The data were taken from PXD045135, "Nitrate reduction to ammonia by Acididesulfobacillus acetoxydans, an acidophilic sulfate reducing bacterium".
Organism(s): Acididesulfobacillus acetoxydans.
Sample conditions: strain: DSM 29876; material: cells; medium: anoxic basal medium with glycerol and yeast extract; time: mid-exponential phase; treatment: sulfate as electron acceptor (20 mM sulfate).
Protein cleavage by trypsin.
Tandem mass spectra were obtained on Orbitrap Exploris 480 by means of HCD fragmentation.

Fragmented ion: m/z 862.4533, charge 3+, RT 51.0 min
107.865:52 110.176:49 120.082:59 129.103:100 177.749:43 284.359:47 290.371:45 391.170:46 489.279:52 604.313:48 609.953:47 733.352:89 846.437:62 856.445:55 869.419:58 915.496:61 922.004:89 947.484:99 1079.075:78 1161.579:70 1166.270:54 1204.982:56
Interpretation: EILDSRGNPTIEVDVTLEDGSLGR
Probability correct: 0.90
Mods: none
Formula: C108H181N31O42
Monoisotopic mass: 2584.2980 Da
Share of listed intensity explained: 35%
Bond coverage: 6 of 23
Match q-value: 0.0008
From protein: Enolase (eno, A0A8S0W6A8)
Protein positions: 11-34
Organism: Acididesulfobacillus acetoxydans
Order not fixed by the main ion series: E1-V13, D14-V15, G20-R24
Peak annotations:
| m/z | ion |
|---|---|
| 489.279 | y5 |
| 604.313 | y6 +D |
| 733.352 | y7 +E |
| 846.437 | y8 +L |
| 947.484 | y9 +T |
| 1161.579 | y11 +DV |
| 856.445 | precursor-H2O^3+ |